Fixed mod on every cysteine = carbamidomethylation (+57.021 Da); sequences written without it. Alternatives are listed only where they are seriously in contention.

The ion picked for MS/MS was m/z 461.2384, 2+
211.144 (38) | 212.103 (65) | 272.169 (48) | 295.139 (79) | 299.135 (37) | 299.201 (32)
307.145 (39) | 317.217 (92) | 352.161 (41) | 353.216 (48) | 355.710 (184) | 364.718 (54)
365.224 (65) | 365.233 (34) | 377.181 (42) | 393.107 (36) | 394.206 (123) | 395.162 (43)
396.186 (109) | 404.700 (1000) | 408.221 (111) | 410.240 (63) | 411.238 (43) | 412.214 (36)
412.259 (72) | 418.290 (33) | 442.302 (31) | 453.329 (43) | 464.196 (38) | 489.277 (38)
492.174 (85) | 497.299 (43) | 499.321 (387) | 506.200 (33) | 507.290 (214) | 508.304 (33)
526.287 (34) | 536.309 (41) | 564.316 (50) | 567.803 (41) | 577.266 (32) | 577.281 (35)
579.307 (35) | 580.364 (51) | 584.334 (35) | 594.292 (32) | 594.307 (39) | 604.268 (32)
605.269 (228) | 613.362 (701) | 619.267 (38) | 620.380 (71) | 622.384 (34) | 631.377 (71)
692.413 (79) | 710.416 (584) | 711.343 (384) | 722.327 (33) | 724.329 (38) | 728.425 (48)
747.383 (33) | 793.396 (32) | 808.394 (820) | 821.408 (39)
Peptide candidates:
#1 LPNT(ph)VLGK	0.99
Monoisotopic mass: 920.4732 Da
Error: -11.9 ppm
Matched intensity: 71%
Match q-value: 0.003
Protein match: EH domain-containing protein 1 (EHD1, Q9H4M9)
Location: 476-483
Organism: Homo sapiens
Neutral mass: 920.462 Da
Order not shown by the fragments: N3-T4, L6-K8
Peak annotations: 211.144 -> b(2); 212.103 -> PN internal; 317.217 -> y(3); 355.710 -> y(7)-H3PO4^2+; 396.186 -> y(7)-NH3^2+; 404.700 -> y(7)^2+; 408.221 -> b(4)-H3PO4; 412.259 -> parent-H3PO4^2+; 499.321 -> y(5)-H3PO4; 506.200 -> b(4); 507.290 -> b(5)-H3PO4; 605.269 -> b(5); 613.362 -> y(6)-H3PO4; 620.380 -> b(6)-H3PO4; 710.416 -> y(7)-H3PO4; 711.343 -> y(6); 808.394 -> y(7)

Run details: Sample organism: Homo sapiens. Protease: trypsin. Spectrometer: autoflex.